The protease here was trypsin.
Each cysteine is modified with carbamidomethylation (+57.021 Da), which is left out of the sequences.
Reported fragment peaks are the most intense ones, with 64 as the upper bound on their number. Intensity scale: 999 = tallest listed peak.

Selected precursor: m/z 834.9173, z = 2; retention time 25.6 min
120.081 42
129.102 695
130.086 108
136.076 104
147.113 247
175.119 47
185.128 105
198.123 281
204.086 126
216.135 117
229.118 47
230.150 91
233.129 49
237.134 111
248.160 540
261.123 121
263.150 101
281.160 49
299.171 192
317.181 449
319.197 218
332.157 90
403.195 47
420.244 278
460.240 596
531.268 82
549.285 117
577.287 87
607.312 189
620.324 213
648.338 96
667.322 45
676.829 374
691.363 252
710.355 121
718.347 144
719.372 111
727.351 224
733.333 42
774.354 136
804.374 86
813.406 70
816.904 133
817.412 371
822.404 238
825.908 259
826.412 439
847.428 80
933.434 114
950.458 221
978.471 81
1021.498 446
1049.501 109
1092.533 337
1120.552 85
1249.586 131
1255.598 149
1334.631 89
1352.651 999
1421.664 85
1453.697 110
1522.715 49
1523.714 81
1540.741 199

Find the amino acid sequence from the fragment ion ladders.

Precursor m/z 834.9173, charge 2+, neutral mass 1667.820 Da.

y ladder (C-terminus first), start = water + proton (19.018):
y1 147.113: +128.095 = K
y2 248.160: +101.047 = T
y3 319.197: +71.037 = A
y4 420.244: +101.047 = T
y5 549.285: +129.041 = E
y6 620.324: +71.039 = A
y7 691.363: +71.039 = A
y8 822.404: +131.041 = M
y9 950.458: +128.054 = Q
y10 1021.498: +71.040 = A
y11 1092.533: +71.035 = A
y12 1255.598: +163.065 = Y
y13 1352.651: +97.053 = P
y14 1453.697: +101.046 = T
y15 1540.741: +87.044 = S
Taking the last y ion from MH+ leaves 128.09 = K

b series, N-terminal end first, starting from the mass of a proton (1.007):
b2 216.135: +215.128 = a gap, perhaps K + S
b3 317.181: +101.046 = T
b 648.338: +331.157 = an unresolved gap
b 719.372: +71.034 = A
b 847.428: +128.056 = Q
b 978.471: +131.043 = M
b 1049.501: +71.030 = A
b 1120.552: +71.051 = A
b 1249.586: +129.034 = E
b 1421.664: +172.078 = a gap, perhaps A + T
b 1522.715: +101.051 = T
Last b -> MH+ - H2O (whole peptide): 128.10 = K

The match is the peptide KSTPYAAQMAAETATK. Its calculated mass is 1667.819 Da.

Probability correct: 0.99
Fragment annotation: 147.113 [y1], 248.160 [y2], 319.197 [y3], 420.244 [y4], 549.285 [y5], 620.324 [y6], 691.363 [y7], 822.404 [y8], 950.458 [y9], 1021.498 [y10], 1092.533 [y11], 1255.598 [y12], 1352.651 [y13], 676.829 [y13²⁺], 1453.697 [y14], 727.351 [y14²⁺], 1540.741 [y15], 216.135 [b2], 317.181 [b3], 648.338 [b6], 719.372 [b7], 847.428 [b8], 978.471 [b9], 1049.501 [b10], 1120.552 [b11], 1249.586 [b12], 1421.664 [b14], 1522.715 [b15], 129.102 [y1-H2O], 130.086 [y1-NH3], 230.150 [y2-H2O], 403.195 [y8-NH3²⁺], 933.434 [y9-NH3], 1334.631 [y13-H2O], 718.347 [y14-H2O²⁺], 1523.714 [y15-NH3], 198.123 [b2-H2O], 299.171 [b3-H2O], 825.908 [p-H2O²⁺], 826.412 [p-NH3²⁺], 233.129 [internal PY-CO], 261.123 [internal PY], 136.076 [Y immonium]